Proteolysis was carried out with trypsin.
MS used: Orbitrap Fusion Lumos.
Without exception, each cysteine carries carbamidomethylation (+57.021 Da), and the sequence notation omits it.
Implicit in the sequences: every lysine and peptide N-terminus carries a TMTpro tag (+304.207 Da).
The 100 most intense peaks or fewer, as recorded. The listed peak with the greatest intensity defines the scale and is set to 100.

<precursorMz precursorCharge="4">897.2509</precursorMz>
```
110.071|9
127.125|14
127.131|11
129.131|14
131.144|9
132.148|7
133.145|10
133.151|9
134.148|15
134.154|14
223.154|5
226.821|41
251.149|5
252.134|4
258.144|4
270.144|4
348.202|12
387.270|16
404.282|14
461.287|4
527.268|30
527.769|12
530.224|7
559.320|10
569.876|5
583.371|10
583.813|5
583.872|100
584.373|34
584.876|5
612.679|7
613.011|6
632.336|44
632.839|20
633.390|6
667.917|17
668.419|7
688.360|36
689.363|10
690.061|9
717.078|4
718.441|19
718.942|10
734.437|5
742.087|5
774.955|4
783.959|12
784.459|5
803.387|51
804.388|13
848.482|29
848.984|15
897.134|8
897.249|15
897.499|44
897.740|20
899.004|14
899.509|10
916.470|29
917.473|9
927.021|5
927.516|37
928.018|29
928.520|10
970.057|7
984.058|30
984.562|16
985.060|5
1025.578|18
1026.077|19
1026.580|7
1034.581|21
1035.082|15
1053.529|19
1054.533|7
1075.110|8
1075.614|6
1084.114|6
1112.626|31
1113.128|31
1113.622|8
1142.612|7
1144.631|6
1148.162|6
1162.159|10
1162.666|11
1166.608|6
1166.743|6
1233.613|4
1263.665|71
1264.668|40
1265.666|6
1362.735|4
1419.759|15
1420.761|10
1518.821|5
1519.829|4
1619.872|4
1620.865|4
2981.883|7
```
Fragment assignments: y3 = 387.27 | y5 = 559.32 | y6 = 688.36 | y7 = 803.39 | y8 = 916.47 | y9 = 1053.53 | y9^2+ = 527.27 | y10 = 1166.61 | y10^2+ = 583.81 | y11 = 1263.67 | y11^2+ = 632.34 | y12 = 1362.74 | y13 = 1419.76 | y14 = 1518.82 | y15 = 1619.87 | b1 = 404.28 | b4 = 633.39 | b5 = 734.44 | b6 = 1166.74 | b6^2+ = 583.87 | b8^2+ = 667.92 | b9^2+ = 718.44 | b10^2+ = 783.96 | b11^2+ = 848.48 | b12^2+ = 899.00 | b13^2+ = 927.52 | b14^2+ = 984.06 | b15^2+ = 1034.58 | b16^2+ = 1084.11 | b17^2+ = 1112.63 | b18^2+ = 1162.16 | b10-H2O^2+ = 774.96 | b15-H2O^2+ = 1025.58 | b16-H2O^2+ = 1075.11 | parent^4+ = 897.25 | LH-CO internal = 223.15 | LH internal = 251.15 | PAT-H2O internal = 252.13 | TVG internal = 258.14 | PAT internal = 270.14 | PLH internal = 348.20 | PLHI internal = 461.29 | PATME internal = 530.22 | H immonium = 110.07 | reporter ion = 127.13 | reporter ion = 127.13 | reporter ion = 129.13 | reporter ion = 131.14 | reporter ion = 132.15 | reporter ion = 133.15 | reporter ion = 133.15 | reporter ion = 134.15 | reporter ion = 134.15 | y9^2+ isotope = 527.77 | b6^2+ isotope = 584.37 | b6^2+ 2nd isotope = 584.88 | y11^2+ isotope = 632.84 | b8^2+ isotope = 668.42 | y6 isotope = 689.36 | b9^2+ isotope = 718.94 | b10^2+ isotope = 784.46 | y7 isotope = 804.39 | b11^2+ isotope = 848.98 | parent^4+ isotope = 897.50 | b12^2+ isotope = 899.51 | y8 isotope = 917.47 | b13^2+ isotope = 928.02 | b13^2+ 2nd isotope = 928.52 | b14^2+ isotope = 984.56 | b14^2+ 2nd isotope = 985.06 | b15-H2O^2+ isotope = 1026.08 | b15-H2O^2+ 2nd isotope = 1026.58 | b15^2+ isotope = 1035.08 | y9 isotope = 1054.53 | b16-H2O^2+ isotope = 1075.61 | b17^2+ isotope = 1113.13 | b17^2+ 2nd isotope = 1113.62 | b18^2+ isotope = 1162.67 | y11 isotope = 1264.67 | y11 2nd isotope = 1265.67 | y13 isotope = 1420.76 | y14 isotope = 1519.83 | y15 isotope = 1620.87
Ranked matches:
1) VTGATKPATMETGLTVGVPLHIN(+0.98)EGDVLR (0.99)
Modifications: deamidation on N23
Theoretical neutral mass: 3584.9733 Da
Error: +0.3 ppm
Explained intensity: 89%
Cleavages seen: 22 of 28
Protein: Elongation factor P (efp, Q6MKB4)
Protein's organism: Bdellovibrio bacteriovorus
Neutral mass: 3584.974 Da
Residues whose order the peaks leave open: T2-A4, P7-A8, G25-D26, V27-R29